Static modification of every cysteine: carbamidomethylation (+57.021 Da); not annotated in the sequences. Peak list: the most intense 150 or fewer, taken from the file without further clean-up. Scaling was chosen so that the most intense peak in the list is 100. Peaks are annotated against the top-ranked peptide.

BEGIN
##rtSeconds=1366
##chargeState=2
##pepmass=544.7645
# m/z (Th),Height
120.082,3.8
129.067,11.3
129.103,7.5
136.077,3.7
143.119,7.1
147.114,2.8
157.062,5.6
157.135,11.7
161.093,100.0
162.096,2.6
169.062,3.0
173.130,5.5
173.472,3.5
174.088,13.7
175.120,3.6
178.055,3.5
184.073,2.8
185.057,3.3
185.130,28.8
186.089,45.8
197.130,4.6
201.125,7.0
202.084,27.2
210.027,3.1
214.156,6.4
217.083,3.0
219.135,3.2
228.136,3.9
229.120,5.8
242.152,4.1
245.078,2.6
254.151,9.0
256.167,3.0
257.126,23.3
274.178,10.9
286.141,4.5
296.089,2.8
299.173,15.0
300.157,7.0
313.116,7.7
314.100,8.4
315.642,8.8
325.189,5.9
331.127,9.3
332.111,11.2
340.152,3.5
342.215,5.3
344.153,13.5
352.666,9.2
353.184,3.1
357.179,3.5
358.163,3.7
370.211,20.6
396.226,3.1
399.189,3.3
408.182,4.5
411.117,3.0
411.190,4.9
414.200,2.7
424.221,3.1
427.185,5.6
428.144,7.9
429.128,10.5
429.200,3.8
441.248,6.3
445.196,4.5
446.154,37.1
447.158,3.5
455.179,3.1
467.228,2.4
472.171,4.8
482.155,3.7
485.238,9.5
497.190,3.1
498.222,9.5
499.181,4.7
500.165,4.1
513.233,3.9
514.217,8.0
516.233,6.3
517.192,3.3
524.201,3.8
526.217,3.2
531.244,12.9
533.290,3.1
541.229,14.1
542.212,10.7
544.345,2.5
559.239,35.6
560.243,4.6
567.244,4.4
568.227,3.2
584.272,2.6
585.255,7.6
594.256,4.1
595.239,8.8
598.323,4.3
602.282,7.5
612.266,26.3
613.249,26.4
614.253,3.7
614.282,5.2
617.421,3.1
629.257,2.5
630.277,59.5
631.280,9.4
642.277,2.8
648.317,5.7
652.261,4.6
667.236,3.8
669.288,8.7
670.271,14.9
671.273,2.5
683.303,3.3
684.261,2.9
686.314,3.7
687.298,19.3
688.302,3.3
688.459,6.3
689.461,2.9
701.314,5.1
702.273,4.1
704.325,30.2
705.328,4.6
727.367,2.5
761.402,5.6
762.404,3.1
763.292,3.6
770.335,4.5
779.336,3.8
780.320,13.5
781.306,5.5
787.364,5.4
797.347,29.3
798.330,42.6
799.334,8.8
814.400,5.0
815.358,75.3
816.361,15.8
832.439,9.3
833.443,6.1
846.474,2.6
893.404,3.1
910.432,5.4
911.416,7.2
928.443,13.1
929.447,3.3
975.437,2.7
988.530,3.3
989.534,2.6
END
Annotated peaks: y2 161.093, y3 274.178, b2 202.084, b3 331.127, b4 446.154, b5 559.239, b6 630.277, b7 687.298, b8 815.358, b9 928.443, y3-H2O 256.167, b2-H2O 184.073, b2-NH3 185.057, b3-H2O 313.116, b3-NH3 314.100, b4-H2O 428.144, b4-NH3 429.128, b5-H2O 541.229, b5-NH3 542.212, b6-H2O 612.266, b6-NH3 613.249, b7-H2O 669.288, b7-NH3 670.271, b8-H2O 797.347, b8-NH3 798.330, b9-H2O 910.432, b9-NH3 911.416, a2 174.088, a5 531.244, a6 602.282, a8 787.364, int AG 129.067, int LA-CO 157.135, int LA 185.130, int GQ 186.089, int DL-CO 201.125, int QI-CO 214.156, int SE 217.083, int DL 229.120, int QI 242.152, int ED 245.078, int AGQ 257.126, int GQI 299.173, int DLA 300.157, int SED 332.111, int EDL-H2O 340.152, int DLAG 357.179, int EDL 358.163, int LAGQ 370.211, int EDLA 429.200, int SEDL 445.196, y2 M+1 162.096, b4 M+1 447.158, b5 M+1 560.243, b6-NH3 M+1 614.253, b6 M+1 631.280, b7-NH3 M+1 671.273, b7 M+1 688.302, b8-NH3 M+1 799.334, b8 M+1 816.361, b9 M+1 929.447
Proposed peptide: NSEDLAGQIAA
P(correct): 0.99
Modifications: none | Formula: C44H73N13O19 | Calculated mass: 1087.5146 Da | Mass error: -0.1 ppm | Intensity explained: 68% | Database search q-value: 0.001 | Protein: Exonuclease SbcC (KsCSTR_07100, Q1PZM2) | Location: 133-143 | Protein's organism: Kuenenia stuttgartiensis | Measured neutral mass: 1087.514 Da | Stretches of unproven order: N1-S2

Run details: The material is from Candidatus Kuenenia stuttgartensis. Enzyme used for proteolysis: trypsin. The instrument in this experiment was Orbitrap Fusion; ions were fragmented by HCD.